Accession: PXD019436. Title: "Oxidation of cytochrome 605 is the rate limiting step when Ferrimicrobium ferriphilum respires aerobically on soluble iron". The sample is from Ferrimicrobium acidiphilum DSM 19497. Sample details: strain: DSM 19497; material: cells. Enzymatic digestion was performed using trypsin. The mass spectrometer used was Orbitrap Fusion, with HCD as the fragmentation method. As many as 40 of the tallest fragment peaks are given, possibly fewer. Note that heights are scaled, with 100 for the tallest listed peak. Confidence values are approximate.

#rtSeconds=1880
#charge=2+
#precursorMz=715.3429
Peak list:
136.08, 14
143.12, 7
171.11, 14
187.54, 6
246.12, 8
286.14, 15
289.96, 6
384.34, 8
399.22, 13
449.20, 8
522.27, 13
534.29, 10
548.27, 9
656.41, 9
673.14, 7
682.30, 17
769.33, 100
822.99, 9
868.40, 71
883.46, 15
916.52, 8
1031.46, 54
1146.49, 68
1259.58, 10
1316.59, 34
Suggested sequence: IGLDYVSC(cam)SPYR, probability 99%
Calculated mass: 1428.6708 Da | Error: +0.3 ppm | Cleavages seen: 8 of 11 | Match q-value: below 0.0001 | Protein match: Pyruvate, phosphate dikinase (ppdK, A0A0D8FS54) | Species: Ferrimicrobium acidiphilum | Order taken from the database: S9-R12
Peak annotations: 522.27: y4, 682.30: y5, 769.33: y6, 868.40: y7, 1031.46: y8, 1146.49: y9, 1259.58: y10, 1316.59: y11, 171.11: b2, 399.22: b4, 143.12: a2, 286.14: int(GLD), 449.20: int(GLDY), 136.08: imm Y